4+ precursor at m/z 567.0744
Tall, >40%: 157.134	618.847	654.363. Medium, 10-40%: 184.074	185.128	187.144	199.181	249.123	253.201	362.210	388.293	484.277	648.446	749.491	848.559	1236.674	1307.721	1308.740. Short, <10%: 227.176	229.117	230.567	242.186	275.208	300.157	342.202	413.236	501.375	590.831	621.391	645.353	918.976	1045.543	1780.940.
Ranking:
1) AILLDAFTIAGSDEVTFILKK	fairly high
Modifications: none
Molecular formula: C106H173N23O31
Monoisotopic mass: 2264.2668 Da
Precursor error: +0.8 ppm
Backbone bonds with an ion: 9 of 20
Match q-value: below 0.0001
Protein: Vitellogenin (NEMVEDRAFT_v1g205229, A7S177)
Taxon: Nematostella vectensis
Neutral mass: 2264.268 Da
Peaks accounted for:
157.13	a2
185.13	b2
199.18	int(IL-CO)
227.18	int(IL)
229.12	int(LD)
242.19	int(LK)
249.12	int(FT)
275.21	y2
300.16	int(LDA)
342.20	int(LLD)
362.21	int(FTI)
388.29	y3
413.24	int(LLDA)
501.38	y4
618.85	y11++
645.35	y12-H2O++
648.45	y5
654.36	y12++
749.49	y6
848.56	y7
1236.67	y11
1307.72	y12

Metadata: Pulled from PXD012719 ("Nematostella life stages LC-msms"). The sample comes from Nematostella vectensis. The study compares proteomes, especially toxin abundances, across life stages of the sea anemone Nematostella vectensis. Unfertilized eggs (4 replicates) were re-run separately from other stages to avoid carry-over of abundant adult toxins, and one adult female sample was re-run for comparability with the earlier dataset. The enzyme used for digestion was trypsin. Recorded with HCD fragmentation (instrument: Q Exactive).